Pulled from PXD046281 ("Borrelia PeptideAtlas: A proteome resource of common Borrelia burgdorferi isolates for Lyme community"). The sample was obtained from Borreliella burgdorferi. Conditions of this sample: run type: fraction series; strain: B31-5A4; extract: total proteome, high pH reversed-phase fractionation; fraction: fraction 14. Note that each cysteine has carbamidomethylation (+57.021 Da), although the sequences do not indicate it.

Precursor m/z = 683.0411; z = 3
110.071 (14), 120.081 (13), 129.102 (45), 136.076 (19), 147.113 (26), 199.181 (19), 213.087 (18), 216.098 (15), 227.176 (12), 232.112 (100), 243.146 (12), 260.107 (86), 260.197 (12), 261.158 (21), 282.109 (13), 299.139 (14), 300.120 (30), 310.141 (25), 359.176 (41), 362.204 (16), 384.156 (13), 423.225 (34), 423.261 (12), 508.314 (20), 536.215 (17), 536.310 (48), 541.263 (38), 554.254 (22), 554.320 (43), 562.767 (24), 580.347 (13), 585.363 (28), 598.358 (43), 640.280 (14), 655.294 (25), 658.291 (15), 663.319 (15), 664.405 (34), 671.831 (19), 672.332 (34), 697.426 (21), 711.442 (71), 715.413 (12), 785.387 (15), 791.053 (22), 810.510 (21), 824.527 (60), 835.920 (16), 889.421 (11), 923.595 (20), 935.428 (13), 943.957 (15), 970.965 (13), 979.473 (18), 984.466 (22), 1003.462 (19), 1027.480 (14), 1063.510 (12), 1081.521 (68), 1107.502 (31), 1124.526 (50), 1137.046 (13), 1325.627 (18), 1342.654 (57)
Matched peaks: no ion series assigned
Call: none found
Neutral mass: 2046.101 Da